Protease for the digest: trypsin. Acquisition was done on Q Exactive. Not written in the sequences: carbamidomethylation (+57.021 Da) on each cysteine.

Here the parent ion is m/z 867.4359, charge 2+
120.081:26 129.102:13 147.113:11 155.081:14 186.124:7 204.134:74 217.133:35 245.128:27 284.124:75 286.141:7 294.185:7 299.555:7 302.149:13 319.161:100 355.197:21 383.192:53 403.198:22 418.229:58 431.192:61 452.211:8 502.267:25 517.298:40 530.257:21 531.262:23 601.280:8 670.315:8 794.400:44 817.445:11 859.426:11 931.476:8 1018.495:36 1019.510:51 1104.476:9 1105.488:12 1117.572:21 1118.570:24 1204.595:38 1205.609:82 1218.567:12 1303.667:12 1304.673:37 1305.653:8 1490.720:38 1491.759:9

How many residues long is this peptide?
The peptide has 17 residues.

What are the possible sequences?
* FPGEVSVSDEGIVVDGK (very high)

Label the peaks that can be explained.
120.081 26 imm(F)
129.102 13 y1-H2O
147.113 11 y1
155.081 14 internal PG
186.124 7 y2-H2O
204.134 74 y2
217.133 35 a2
245.128 27 b2
284.124 75 internal PGE
286.141 7 internal GEV
294.185 7 ?
299.555 7 ?
302.149 13 b3
319.161 100 y3
355.197 21 ?
383.192 53 internal PGEV
403.198 22 a4
418.229 58 y4
431.192 61 b4
452.211 8 ?
502.267 25 a5
517.298 40 y5
530.257 21 b5
531.262 23 ?
601.280 8 ?
670.315 8 ?
794.400 44 ?
817.445 11 ?
859.426 11 ?
931.476 8 y9
1018.495 36 y10
1019.510 51 ?
1104.476 9 b11
1105.488 12 b11+i
1117.572 21 y11
1118.570 24 y11+i
1204.595 38 y12
1205.609 82 ?
1218.567 12 ?
1303.667 12 y13
1304.673 37 ?
1305.653 8 ?
1490.720 38 ?
1491.759 9 ?

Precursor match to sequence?
We calculate m/z 867.4332, so the error is +3.1 ppm.

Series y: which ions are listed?
y1, y2, y3, y4, y5, y9, y10, y11, y12 and y13.